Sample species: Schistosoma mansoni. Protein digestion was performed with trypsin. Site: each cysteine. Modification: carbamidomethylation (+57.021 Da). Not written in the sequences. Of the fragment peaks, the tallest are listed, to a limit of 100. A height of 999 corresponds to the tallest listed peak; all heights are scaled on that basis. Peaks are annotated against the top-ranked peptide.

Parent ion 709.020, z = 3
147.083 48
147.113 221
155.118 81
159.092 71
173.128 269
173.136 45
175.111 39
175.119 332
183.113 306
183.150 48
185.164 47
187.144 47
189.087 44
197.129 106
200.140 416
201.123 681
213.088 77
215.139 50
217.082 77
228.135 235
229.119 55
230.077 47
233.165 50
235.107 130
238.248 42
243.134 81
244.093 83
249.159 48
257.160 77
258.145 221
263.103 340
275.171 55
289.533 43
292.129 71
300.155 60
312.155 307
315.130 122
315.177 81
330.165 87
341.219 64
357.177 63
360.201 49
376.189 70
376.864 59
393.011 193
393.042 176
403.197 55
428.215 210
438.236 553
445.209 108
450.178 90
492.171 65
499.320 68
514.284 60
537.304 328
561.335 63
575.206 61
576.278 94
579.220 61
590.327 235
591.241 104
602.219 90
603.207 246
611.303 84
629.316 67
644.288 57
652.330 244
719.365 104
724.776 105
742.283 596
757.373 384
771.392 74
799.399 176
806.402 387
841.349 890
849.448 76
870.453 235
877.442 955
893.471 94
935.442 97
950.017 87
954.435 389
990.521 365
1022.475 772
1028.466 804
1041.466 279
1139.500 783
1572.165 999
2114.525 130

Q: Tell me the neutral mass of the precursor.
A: With 1.00728 as the proton mass, (m/z − 1.00728) × 3 = 2124.038 Da.

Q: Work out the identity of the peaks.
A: y1 at 147.11, a2 at 173.13, b2-18 at 183.11, b2 at 201.12, internal GGD at 230.08, y2-18 at 257.16, y2-17 at 258.15, y2 at 275.17, internal LAD at 300.16, b3-18 at 312.16, internal ADQ at 315.13, b3 at 330.17, internal QLV at 341.22, internal DQL at 357.18, internal LADQ at 428.22, y3 at 438.24, b5 at 514.28, y4 at 537.30, b6-18 at 611.30, b6 at 629.32, y5 at 652.33, b7 at 757.37, y6 at 799.40, b8 at 870.45, y9 at 1028.47, y10-17 at 1139.50

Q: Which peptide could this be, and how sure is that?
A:
1. VTELADQLVQGGDFDVYQK | 99%

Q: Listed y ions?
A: y1, y2, y3, y4, y5, y6 and y9.

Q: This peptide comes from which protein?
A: GYF domain-containing protein (A0A3Q0KJR8), residues 196 to 214 (other genes whose proteins hold it: 1).

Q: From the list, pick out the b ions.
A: b2, b3, b5, b6, b7 and b8.